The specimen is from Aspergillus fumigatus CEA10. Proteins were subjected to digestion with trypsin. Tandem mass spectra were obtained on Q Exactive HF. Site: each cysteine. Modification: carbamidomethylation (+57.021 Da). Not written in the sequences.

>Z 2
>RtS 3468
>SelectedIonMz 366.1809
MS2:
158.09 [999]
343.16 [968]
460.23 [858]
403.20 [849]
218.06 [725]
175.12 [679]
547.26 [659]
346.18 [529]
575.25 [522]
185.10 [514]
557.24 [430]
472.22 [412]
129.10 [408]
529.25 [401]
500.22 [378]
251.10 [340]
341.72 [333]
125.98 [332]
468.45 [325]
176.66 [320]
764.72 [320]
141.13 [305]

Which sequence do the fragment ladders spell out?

Since the precursor at m/z 366.1809 has charge 2+, its neutral mass is 730.347 Da.

y ions in order from the C-terminus, measured from water plus a proton (19.018):
y1 175.12: +156.10 = R
y? 346.18: +171.06 = possibly G + N (order not shown)
y? 403.20: +57.02 = G
y? 460.23: +57.03 = G
y? 547.26: +87.03 = S
Between the last y ion and the whole peptide (MH+): 184.09 = possibly P + S (order not shown)

b ladder, starting at 1.007 for a proton, read from the N-terminus:
b? 185.10: +184.09 = possibly P + S (order not shown)
b? 500.22: +315.12 = possibly E + W (order not shown)
b? 557.24: +57.02 = G
Between the last b ion and the whole peptide (MH+ - H2O): 156.10 = R

Across the two ladders, b 500.22 to the complement of y 346.18: 114.04 = possibly N, or G + G

From these steps alone: [184.09]SGG[114.04]GR.

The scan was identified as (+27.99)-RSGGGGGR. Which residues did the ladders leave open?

184.09 = (+27.99)-R (calculated 184.096)
114.04 = GG (calculated 114.043)
Whole peptide: calculated 730.347 Da, measured 730.347.

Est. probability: 90%
Fragment annotation: y1-NH3 at 158.09, y1 at 175.12, b1 at 185.10, y4 at 346.18, y5 at 403.20, y6 at 460.23, b6 at 500.22, y7-H2O at 529.25, y7 at 547.26, b7 at 557.24